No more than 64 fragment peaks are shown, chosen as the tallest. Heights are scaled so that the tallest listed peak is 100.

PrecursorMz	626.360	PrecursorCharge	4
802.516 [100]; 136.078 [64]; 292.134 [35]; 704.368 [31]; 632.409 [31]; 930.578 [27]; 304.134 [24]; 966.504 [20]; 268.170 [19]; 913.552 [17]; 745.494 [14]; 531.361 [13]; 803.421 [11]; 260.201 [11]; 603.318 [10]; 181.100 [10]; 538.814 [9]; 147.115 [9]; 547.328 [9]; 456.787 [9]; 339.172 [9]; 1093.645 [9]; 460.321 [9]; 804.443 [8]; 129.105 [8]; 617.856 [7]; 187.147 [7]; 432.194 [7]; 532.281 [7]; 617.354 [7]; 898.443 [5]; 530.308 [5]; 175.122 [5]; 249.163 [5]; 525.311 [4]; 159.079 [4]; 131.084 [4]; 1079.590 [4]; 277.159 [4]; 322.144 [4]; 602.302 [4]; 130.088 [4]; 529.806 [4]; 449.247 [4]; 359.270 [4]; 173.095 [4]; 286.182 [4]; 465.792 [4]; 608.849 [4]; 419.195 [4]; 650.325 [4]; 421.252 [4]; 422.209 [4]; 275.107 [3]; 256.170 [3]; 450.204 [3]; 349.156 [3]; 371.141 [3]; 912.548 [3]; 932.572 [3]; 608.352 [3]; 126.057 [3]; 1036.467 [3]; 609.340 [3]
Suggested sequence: [+42.0106]-REIVREQGLKGTYQGLTATVLK (confidence 90%)
Mods: acetylation on the N-terminus | Formula: C110H188N32O34 | Cleavages seen: 10 of 21 | From protein: Tricarboxylate transport protein, mitochondrial (SLC25A1, P53007) | Species: Homo sapiens
Assigned peaks: {"147.115": "y1", "260.201": "y2", "359.270": "y3", "460.321": "y4", "531.361": "y5", "632.409": "y6", "745.494": "y7", "802.516": "y8", "930.578": "y9", "465.792": "y9(2+)", "1093.645": "y10", "547.328": "y10(2+)", "129.105": "y1-H2O", "130.088": "y1-NH3", "913.552": "y9-NH3", "456.787": "y9-H2O(2+)", "538.814": "y10-NH3(2+)", "617.354": "y12-H2O(2+)", "617.856": "b10-NH3(2+)", "131.084": "int GT-CO", "159.079": "int GT", "173.095": "int TA", "268.170": "int LTA-H2O", "286.182": "int LTA", "292.134": "int YQ", "304.134": "int GTY-H2O", "322.144": "int GTY", "349.156": "int YQG", "450.204": "int GTYQ", "136.078": "Imm-Y"}

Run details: The sample was taken from Homo sapiens. The technique used to fragment the peptides was HCD.